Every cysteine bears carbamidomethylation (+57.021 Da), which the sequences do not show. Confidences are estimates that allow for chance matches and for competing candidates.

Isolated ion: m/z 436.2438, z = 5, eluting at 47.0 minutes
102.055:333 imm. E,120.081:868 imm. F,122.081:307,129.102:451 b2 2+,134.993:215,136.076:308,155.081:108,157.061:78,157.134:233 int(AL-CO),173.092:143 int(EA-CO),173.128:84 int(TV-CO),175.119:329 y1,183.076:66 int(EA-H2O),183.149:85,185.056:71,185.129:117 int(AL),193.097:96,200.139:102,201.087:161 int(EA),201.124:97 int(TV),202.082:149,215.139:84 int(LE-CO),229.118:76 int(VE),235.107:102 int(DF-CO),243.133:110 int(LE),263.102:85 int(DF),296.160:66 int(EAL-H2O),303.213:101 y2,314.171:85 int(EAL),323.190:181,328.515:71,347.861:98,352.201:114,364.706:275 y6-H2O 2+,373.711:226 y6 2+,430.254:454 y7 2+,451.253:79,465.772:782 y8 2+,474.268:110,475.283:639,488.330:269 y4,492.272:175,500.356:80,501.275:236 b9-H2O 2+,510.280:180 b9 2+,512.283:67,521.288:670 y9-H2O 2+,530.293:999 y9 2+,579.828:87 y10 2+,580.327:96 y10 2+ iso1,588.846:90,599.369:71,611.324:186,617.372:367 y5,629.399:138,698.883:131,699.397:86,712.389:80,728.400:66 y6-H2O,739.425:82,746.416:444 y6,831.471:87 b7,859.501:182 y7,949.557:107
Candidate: KKLQDFASTVEALEEGKKR, 99%
Formula: C95H161N27O31
Theoretical neutral mass: 2176.1852 Da
Explained intensity: 69%
Neutral mass: 2176.183 Da

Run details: The analysed material came from Homo sapiens. Digest: trypsin. Fragmented using HCD.